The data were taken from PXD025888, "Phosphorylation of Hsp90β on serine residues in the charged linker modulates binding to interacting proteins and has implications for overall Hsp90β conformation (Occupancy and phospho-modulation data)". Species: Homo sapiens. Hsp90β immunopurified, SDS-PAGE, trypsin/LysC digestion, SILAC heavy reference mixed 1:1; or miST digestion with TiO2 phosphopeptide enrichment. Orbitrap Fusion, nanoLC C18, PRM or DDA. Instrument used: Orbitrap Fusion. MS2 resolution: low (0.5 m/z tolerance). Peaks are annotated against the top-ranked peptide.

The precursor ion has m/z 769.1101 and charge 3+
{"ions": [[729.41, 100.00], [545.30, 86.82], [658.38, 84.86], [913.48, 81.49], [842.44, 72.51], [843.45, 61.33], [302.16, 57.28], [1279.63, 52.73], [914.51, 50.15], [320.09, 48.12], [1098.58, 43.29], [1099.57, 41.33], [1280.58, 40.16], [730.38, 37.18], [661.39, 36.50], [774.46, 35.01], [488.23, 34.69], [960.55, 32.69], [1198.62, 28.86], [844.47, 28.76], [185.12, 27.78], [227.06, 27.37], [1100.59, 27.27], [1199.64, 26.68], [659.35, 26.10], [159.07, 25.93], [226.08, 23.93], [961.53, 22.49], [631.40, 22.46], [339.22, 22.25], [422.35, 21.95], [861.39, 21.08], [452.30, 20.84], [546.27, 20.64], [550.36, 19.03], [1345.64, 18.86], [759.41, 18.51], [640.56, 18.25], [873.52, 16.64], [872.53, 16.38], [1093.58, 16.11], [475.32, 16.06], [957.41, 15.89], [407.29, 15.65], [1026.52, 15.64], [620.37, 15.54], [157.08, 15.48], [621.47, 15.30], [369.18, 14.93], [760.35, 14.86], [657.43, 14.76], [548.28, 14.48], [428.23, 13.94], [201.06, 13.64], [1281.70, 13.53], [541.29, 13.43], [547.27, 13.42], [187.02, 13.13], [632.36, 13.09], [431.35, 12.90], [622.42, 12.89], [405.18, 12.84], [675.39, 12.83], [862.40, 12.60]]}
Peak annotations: 302.16 (y2 +FK[+8.0142]), 488.23 (y4 +GE), 545.30 (y5 +G), 658.38 (y6 +I), 729.41 (y7 +A), 842.44 (y8 +L), 913.48 (y9 +A), 1026.52 (y10 +I), 1198.62 (y12 +GD), 1345.64 (y13 +F), 187.02 (b2 +SV), 548.28 (b5 +K[+8.0142]PQ), 661.39 (b6 +I), 774.46 (b7 +L), 861.39 (b8 +S), 960.55 (b9 +V), 1279.63 (b12 +FGD), 640.56 (b12++), 631.40 (b12-H2O++), 159.07 (a2), 431.35 (b8++ or y3), 546.27 (y5 M+1), 659.35 (y6 M+1), 730.38 (y7 M+1), 862.40 (b8 M+1), 914.51 (y9 M+1), 961.53 (b9 M+1), 1199.64 (y12 M+1), 1280.58 (b12 M+1)
Candidates: {"SVK[+8.0142]PQILSVFGDIALAIGGEFK[+8.0142]": "99%"}
Molecular formula: C95[13C]12H173N21[15N]4O30
Calculated monoisotopic mass: 2304.3064 Da
Precursor mass error: +0.9 ppm
Share of listed intensity explained: 60%
Cleavages seen: 15 of 21
Protein match: Importin subunit beta-1 (KPNB1, Q14974)
Protein positions: 708-729
Protein's organism: Homo sapiens
Precursor neutral mass: 2304.308 Da